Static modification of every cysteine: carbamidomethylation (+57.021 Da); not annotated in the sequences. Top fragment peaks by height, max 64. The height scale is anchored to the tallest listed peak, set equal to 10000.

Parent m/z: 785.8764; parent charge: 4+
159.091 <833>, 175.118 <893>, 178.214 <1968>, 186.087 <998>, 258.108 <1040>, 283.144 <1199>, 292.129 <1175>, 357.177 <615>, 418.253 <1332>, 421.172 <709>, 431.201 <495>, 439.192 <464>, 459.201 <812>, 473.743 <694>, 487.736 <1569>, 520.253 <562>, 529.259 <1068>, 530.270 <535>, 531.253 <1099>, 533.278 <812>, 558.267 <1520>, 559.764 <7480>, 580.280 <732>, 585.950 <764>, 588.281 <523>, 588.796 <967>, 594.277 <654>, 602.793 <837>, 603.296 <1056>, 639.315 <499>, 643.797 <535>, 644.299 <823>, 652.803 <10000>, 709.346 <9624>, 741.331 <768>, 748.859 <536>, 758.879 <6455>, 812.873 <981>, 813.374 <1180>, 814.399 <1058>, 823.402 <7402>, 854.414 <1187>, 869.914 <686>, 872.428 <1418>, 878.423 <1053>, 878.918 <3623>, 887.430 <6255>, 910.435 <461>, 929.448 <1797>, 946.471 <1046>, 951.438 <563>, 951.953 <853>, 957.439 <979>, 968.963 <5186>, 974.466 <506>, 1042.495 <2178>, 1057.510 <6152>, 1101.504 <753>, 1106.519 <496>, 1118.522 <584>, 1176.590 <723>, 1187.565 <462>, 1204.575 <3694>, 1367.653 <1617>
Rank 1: FSSHVGGSLGQFYQEVLWGSPAASDDSRR 0.99
Molecular formula: C138H202N40O45
Theoretical neutral mass: 3139.4748 Da
Precursor error: +0.5 ppm
Explained intensity: 89%
Bonds covered: 17 of 28
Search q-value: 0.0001
Measured neutral mass: 3139.476 Da
Residues whose order the peaks leave open: F1-H4, G6-L9, P21-D25, S27-R28
Fragment annotation:
| m/z | ion |
|---|---|
| 159.091 | imm W |
| 175.118 | y1 |
| 186.087 | internal GQ |
| 258.108 | internal QE |
| 292.129 | internal YQ |
| 357.177 | internal QEV |
| 418.253 | y3 |
| 421.172 | internal YQE |
| 431.201 | a4 |
| 459.201 | b4 |
| 487.736 | y9^2+ |
| 520.253 | b11-18^2+ |
| 529.259 | b11^2+ |
| 530.270 | a5 |
| 531.253 | y10^2+ |
| 533.278 | y4 |
| 558.267 | b5 |
| 559.764 | y11^2+ |
| 594.277 | b12-17^2+ |
| 602.793 | b12^2+ |
| 603.296 | b12^2+ isotope |
| 643.797 | y12-18^2+ |
| 644.299 | y12-18^2+ isotope |
| 652.803 | y12^2+ |
| 709.346 | y13^2+ |
| 741.331 | b8-18 |
| 758.879 | y14^2+ |
| 812.873 | b15^2+ |
| 813.374 | b15^2+ isotope |
| 814.399 | y15-18^2+ |
| 823.402 | y15^2+ |
| 854.414 | b9-18 |
| 872.428 | b9 |
| 878.423 | y16-18^2+ |
| 878.918 | y16-17^2+ |
| 887.430 | y16^2+ |
| 910.435 | b17-17^2+ |
| 929.448 | b10 |
| 957.439 | y9-17 |
| 968.963 | y17^2+ |
| 974.466 | y9 |
| 1042.495 | y18^2+ |
| 1057.510 | b11 |
| 1101.504 | y11-17 |
| 1106.519 | y19^2+ |
| 1118.522 | y11 |
| 1204.575 | b12 |
| 1367.653 | b13 |

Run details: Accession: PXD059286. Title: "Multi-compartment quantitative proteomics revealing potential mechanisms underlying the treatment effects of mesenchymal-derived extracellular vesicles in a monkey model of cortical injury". Source organism: Macaca mulatta. Enzyme used for proteolysis: trypsin. The peptide ions were fragmented by HCD; the mass spectrometer was Orbitrap Fusion Lumos.